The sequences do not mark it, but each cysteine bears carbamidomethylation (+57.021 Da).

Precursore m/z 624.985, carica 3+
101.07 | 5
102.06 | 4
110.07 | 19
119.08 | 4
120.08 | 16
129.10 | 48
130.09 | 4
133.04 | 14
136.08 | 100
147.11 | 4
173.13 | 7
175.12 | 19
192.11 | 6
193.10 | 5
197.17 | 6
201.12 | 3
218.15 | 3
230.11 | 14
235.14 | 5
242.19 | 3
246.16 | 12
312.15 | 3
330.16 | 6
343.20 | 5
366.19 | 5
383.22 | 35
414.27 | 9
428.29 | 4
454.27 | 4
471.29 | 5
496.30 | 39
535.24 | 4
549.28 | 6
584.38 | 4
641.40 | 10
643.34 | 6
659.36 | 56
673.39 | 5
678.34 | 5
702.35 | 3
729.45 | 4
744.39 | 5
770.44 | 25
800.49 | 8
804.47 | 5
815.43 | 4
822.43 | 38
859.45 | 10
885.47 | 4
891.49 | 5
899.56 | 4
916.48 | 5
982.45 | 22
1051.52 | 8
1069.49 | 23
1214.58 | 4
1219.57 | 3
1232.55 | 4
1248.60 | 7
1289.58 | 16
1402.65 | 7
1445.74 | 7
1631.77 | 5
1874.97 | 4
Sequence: KITQLGYSCYYIHAR, 99%
Matched intensity: 66%
Bonds covered: 12 of 14
Observed mass: 1871.933 Da
Residues whose order the peaks leave open: K1-I2, T3-Q4
Annotated peaks:
- immonium Y, 136.08
- y5, 659.36
- y4, 496.30
- y6, 822.43
- y3, 383.22
- y8, 1069.49
- y7, 982.45
- y1, 175.12
- immonium H, 110.07
- y10, 1289.58
- TQ internal, 230.11
- immonium C(cam), 133.04
- y2, 246.16
- b6, 641.40
- b9, 1051.52
- y11, 1402.65
- y3++, 192.11
- ITQ internal, 343.20
- y3-NH3, 366.19
- b7, 804.47
- immonium Q, 101.07
- b8, 891.49
- b4, 471.29
- y13, 1631.77
- b10, 1214.58
- y9, 1232.55
- b4-NH3, 454.27
- b5, 584.38
- b2, 242.19

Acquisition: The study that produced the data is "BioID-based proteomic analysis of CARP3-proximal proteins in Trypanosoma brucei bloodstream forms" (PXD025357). The sample under study is from Trypanosoma brucei. The protease used was trypsin. The peptides were measured on Q Exactive. These are deconvoluted peaks, so an ion of higher charge, the precursor included, can appear at its 1+ m/z.